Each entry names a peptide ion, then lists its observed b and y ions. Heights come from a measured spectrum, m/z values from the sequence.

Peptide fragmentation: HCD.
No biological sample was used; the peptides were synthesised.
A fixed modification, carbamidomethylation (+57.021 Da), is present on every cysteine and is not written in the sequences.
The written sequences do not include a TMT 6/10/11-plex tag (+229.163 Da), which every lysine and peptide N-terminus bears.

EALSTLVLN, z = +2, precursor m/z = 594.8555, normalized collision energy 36
```text
943.566:36.0 b7
844.498:100.0 b6
731.414:88.0 b5
630.366:17.0 b4
543.334:13.0 b3
430.250:16.0 b2
359.213:5.0 b1
246.145:20.0 y2
133.061:29.0 y1
```

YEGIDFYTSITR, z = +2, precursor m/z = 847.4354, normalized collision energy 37
```text
1519.752:4.0 b11
1305.620:3.0 b9
1301.637:11.0 y11
1218.588:5.0 b8
1172.595:22.0 y10
1117.540:11.0 b7
1115.573:3.0 y9
1002.489:11.0 y8
954.477:38.0 b6
887.462:77.0 y7
807.409:100.0 b5
740.394:7.0 y6
692.382:18.0 b4
579.298:26.0 b3
577.330:6.0 y5
522.276:39.0 b2
476.283:11.0 y4
393.234:39.0 b1
389.251:6.0 y3
276.167:11.0 y2
175.119:63.0 y1
```

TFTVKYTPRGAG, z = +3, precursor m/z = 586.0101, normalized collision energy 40
```text
1177.689:5.0 y9
1078.621:7.0 y8
721.363:25.0 y7
713.406:22.0 y11++
698.916:9.0 b8++
678.402:21.0 b4
650.389:44.0 b7++
639.872:10.0 y10++
599.865:38.0 b6++
589.348:11.0 y9++
579.334:44.0 b3
558.299:15.0 y6
539.814:8.0 y8++
518.334:100.0 b5++
478.286:28.0 b2
457.252:41.0 y5
360.199:5.0 y4
331.218:46.0 b1
204.098:4.0 y3
147.076:7.0 y2
```

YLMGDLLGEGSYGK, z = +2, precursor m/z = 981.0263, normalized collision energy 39
```text
1568.819:5.0 y13
1455.735:10.0 y12
1365.692:4.0 b11
1324.695:13.0 y11
1278.660:4.0 b10
1267.673:5.0 y10
1221.639:8.0 b9
1152.646:25.0 y9
1092.596:10.0 b8
1039.562:18.0 y8
1035.575:20.0 b7
926.478:47.0 y7
922.491:33.0 b6
869.457:11.0 y6
809.406:100.0 b5
740.414:42.0 y5
694.380:8.0 b4
683.393:13.0 y4
637.358:30.0 b3
596.361:25.0 y3
506.318:61.0 b2
433.297:42.0 y2
393.234:92.0 b1
376.276:24.0 y1
```

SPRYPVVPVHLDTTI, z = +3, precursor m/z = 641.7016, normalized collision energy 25
```text
795.454:25.0 b12++
737.940:25.0 b11++
681.398:100.0 b10++
612.869:75.0 b9++
514.808:50.0 b7++
```

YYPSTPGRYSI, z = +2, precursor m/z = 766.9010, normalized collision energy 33
```text
1140.568:28.0 y10
995.504:2.0 b7
977.505:64.0 y9
880.452:6.0 y8
841.429:34.0 b5
793.420:4.0 y7
740.382:12.0 b4
701.354:13.0 b10++
692.373:20.0 y6
657.838:5.0 b9++
653.350:2.0 b3
595.320:1.0 y5
576.306:39.0 b8++
570.788:3.0 y10++
556.297:80.0 b2
538.298:1.0 y4
489.256:3.0 y9++
393.234:100.0 b1
382.197:3.0 y3
219.134:9.0 y2
132.102:1.0 y1
```

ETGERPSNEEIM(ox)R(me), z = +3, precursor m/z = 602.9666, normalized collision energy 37
```text
1358.639:2.0 b10
1005.467:8.0 y8
908.414:2.0 y7
821.382:3.0 y6
809.883:10.0 b12++
802.426:3.0 b5
736.365:44.0 b11++
724.844:6.0 y12++
707.339:4.0 y5
679.823:100.0 b10++
646.325:36.0 b4
615.302:38.0 b9++
578.297:8.0 y4
550.780:11.0 b8++
517.282:21.0 b3
503.237:5.0 y8++
493.759:3.0 b7++
460.260:15.0 b2
449.254:7.0 y3
401.716:77.0 b5++
359.213:24.0 b1
336.170:3.0 y2
189.135:60.0 y1
```

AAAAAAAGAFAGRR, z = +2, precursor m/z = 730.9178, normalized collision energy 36
```text
1286.717:21.0 b13
1160.628:6.0 y13
1073.594:5.0 b11
1018.554:4.0 y11
1002.557:5.0 b10
947.517:4.0 y10
855.489:6.0 b9
784.451:6.0 b8
734.406:5.0 y7
727.430:10.0 b7
656.393:11.0 b6
643.862:26.0 b13++
585.356:15.0 b5
514.319:18.0 b4
509.781:3.0 y11++
443.282:23.0 b3
372.244:21.0 b2
331.220:5.0 y2
301.207:21.0 b1
175.119:100.0 y1
```

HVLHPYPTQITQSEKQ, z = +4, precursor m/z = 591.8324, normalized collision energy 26
```text
976.557:5.0 b6
949.515:6.0 y6
866.473:2.0 b13++
848.468:18.0 y5
822.957:7.0 b12++
758.927:17.0 b11++
740.084:21.0 b15+++
720.409:53.0 y4
716.440:9.0 b4
708.404:65.0 b10++
651.861:100.0 b9++
633.377:21.0 y3
587.832:35.0 b8++
577.984:12.0 b13+++
548.974:3.0 b12+++
537.308:2.0 b7++
506.287:45.0 b11+++
504.334:54.0 y2
488.782:13.0 b6++
475.261:9.0 y6++
472.605:4.0 b10+++
434.910:6.0 b9+++
424.737:9.0 y5++
392.224:4.0 b8+++
360.708:10.0 y4++
358.724:6.0 b4++
317.192:1.0 y3++
252.671:1.0 y2++
147.076:21.0 y1
```

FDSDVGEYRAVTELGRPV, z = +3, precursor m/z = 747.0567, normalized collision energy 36
```text
979.457:35.7 b7
941.541:21.4 y9
934.965:14.3 b15++
906.454:7.1 b14++
874.452:21.4 y16++
870.504:14.3 y8
850.414:64.3 b6
849.912:21.4 b13++
793.393:14.3 b5
773.423:64.3 y14++
771.436:28.6 y7
723.889:14.3 y13++
694.325:100.0 b4
670.388:7.1 y6
649.814:14.3 b9++
630.857:71.4 y11++
541.346:28.6 y5
492.266:35.7 b2
428.262:7.1 y4
377.239:14.3 b1
215.139:71.4 y2
```

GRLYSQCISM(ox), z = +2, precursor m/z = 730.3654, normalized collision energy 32
```text
1294.677:6.0 b9
1207.646:16.0 b8
1094.561:24.0 b7
934.531:21.0 b6
806.472:5.0 b5
719.440:7.0 b4
647.842:80.0 b9++
604.326:64.0 b8++
556.377:4.0 b3
547.784:100.0 b7++
467.769:16.0 b6++
443.293:4.0 b2
403.740:4.0 b5++
366.169:3.0 y3
253.085:38.0 y2
166.053:24.0 y1
```

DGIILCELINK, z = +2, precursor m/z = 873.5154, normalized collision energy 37
```text
1401.834:9.0 y10
1370.755:6.0 b10
1344.812:2.0 y9
1256.712:14.0 b9
1231.728:18.0 y8
1143.628:34.0 b8
1118.644:31.0 y7
1030.544:48.0 b7
1005.560:33.0 y6
901.501:17.0 b6
845.529:15.0 y5
741.471:39.0 b5
716.487:23.0 y4
628.387:74.0 b4
603.403:28.0 y3
515.303:100.0 b3
490.319:59.0 y2
402.219:45.0 b2
376.276:39.0 y1
345.197:34.0 b1
```

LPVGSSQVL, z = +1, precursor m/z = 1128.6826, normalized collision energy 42
```text
898.520:2.0 b7
770.461:3.0 b6
683.429:5.0 b5
596.397:6.0 b4
539.375:8.0 b3
440.307:22.0 b2
343.254:100.0 b1
231.170:2.0 y2
132.102:2.0 y1
```

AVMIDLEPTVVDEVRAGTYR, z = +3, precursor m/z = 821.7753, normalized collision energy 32
```text
1145.104:1.0 b19++
1082.059:2.0 y19++
1032.525:2.0 y18++
1001.554:5.0 b7
967.005:1.0 y17++
910.463:1.0 y16++
872.511:2.0 b6
852.949:8.0 y15++
822.458:100.0 y7
759.427:6.0 b5
731.886:9.0 y13++
644.400:2.0 b4
531.316:2.0 b3
476.254:7.0 y8++
411.733:3.0 y7++
400.276:3.0 b2
301.207:3.0 b1
175.119:3.0 y1
```